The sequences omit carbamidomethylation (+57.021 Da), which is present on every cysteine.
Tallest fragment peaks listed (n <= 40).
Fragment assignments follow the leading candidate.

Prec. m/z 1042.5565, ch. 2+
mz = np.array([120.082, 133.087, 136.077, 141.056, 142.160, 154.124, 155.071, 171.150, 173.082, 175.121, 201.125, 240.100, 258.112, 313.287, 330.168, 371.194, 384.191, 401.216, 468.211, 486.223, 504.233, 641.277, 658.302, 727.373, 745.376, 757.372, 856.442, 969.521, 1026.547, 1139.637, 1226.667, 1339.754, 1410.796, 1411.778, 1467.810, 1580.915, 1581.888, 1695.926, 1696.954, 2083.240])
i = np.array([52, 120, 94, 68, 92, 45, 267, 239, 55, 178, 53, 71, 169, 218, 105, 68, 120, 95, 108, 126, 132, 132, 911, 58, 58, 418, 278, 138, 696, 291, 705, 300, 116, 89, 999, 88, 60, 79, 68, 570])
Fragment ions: 175.121 y1 | 401.216 y3 | 658.302 y5 | 757.372 y6 | 856.442 y7 | 969.521 y8 | 1026.547 y9 | 1139.637 y10 | 1226.667 y11 | 1339.754 y12 | 1410.796 y13 | 1467.810 y14 | 1695.926 y16 | 504.233 b5 | 745.376 b8 | 384.191 y3-NH3 | 641.277 y5-NH3 | 258.112 b3-H2O | 371.194 b4-H2O | 486.223 b5-H2O | 727.373 b8-H2O | 201.125 internal LS | 330.168 internal TLD
Candidate peptides:
1. SSTLDIGALSLGLVVPCPER	0.99
Modified residues: only the fixed ones; Chemical formula: C90H154N24O30S; Theoretical neutral mass: 2083.0983 Da; Intensity explained: 73%; Cleavages seen: 14 of 19; Protein: Rab11 family-interacting protein 1 (RAB11FIP1, Q6WKZ4); Location: 991-1010; Taxon: Homo sapiens; Observed mass: 2083.098 Da; Order taken from the database: S1-L4, P16-C17, P18-E19

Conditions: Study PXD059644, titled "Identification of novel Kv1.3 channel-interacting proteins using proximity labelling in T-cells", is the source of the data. Taxon: Homo sapiens. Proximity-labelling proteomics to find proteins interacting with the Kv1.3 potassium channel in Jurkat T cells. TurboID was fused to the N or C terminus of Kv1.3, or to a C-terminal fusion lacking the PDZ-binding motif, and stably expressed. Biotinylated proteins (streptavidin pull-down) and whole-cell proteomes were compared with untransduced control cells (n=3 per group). Sample conditions: strain: Jurkat clone E6-1; material: cells; medium: RPMI-1640 with 10% FBS. The protease here was trypsin. Recorded on Q Exactive. Fragments with a clear isotope pattern were recalculated as singly charged ions.